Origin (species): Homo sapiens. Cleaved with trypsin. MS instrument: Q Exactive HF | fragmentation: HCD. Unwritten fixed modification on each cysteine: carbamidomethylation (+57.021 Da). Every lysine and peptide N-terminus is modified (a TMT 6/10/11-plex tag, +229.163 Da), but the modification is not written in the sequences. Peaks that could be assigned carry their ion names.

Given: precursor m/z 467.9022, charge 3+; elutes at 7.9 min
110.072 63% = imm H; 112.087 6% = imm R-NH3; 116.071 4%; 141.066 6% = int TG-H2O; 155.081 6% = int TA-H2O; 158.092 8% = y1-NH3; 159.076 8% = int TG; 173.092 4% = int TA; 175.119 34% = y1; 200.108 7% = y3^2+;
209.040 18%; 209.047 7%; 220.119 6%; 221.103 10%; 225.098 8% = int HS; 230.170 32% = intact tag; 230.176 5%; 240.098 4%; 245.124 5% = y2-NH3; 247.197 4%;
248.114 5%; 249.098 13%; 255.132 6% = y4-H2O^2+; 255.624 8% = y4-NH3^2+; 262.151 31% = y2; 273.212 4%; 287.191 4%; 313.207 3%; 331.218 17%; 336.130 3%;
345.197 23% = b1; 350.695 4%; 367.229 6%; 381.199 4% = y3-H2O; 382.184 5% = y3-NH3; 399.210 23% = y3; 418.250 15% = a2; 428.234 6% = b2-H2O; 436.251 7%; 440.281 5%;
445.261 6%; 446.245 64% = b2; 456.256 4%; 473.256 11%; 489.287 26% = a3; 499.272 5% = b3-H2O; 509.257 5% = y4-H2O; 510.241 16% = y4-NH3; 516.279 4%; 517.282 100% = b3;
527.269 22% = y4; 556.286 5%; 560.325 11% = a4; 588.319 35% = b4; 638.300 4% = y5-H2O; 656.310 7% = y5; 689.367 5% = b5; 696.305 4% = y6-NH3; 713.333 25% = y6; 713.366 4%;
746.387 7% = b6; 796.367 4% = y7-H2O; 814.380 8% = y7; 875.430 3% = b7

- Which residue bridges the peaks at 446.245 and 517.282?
  Subtraction gives 71.037, which matches the residue mass of alanine (A) (71.037).

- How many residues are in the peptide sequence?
  A total of 11 residues.

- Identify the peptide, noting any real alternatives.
  DTAATGEQHSR
Probability: 0.99
Not ruled out: -